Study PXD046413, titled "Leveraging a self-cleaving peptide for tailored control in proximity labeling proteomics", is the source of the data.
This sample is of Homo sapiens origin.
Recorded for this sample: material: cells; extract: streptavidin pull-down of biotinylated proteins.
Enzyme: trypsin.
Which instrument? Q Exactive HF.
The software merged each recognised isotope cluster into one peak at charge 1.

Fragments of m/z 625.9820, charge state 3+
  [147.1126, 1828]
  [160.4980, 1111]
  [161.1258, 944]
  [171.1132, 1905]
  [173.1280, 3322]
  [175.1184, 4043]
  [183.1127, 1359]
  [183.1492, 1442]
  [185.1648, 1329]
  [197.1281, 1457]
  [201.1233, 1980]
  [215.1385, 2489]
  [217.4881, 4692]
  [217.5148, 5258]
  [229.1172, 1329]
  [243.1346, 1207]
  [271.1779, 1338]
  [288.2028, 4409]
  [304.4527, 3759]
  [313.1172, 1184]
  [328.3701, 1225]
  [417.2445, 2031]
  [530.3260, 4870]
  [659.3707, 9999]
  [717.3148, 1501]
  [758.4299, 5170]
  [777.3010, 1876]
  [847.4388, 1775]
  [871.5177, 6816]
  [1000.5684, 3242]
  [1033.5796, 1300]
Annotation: 175.1184 = y1 +R, 288.2028 = y2 +I, 417.2445 = y3 +E, 530.3260 = y4 +L, 659.3707 = y5 +E, 758.4299 = y6 +V, 871.5177 = y7 +L, 1000.5684 = y8 +E, 171.1132 = b2 +AV, 777.3010 = b7, 271.1779 = a3, 201.1233 = internal VE-CO, 215.1385 = internal EL-CO, 229.1172 = internal VE, 243.1346 = internal EL
Call: AVQDSEM[Oxidation]VELVELEIR, almost certain, 99%
PTMs: oxidation on M7 | Calculated mass: 1874.9295 Da | Error: -2.9 ppm | Cleavages seen: 10 of 15 | Neutral mass: 1874.924 Da | Residues the ladder does not order: A1-V2, Q3-M7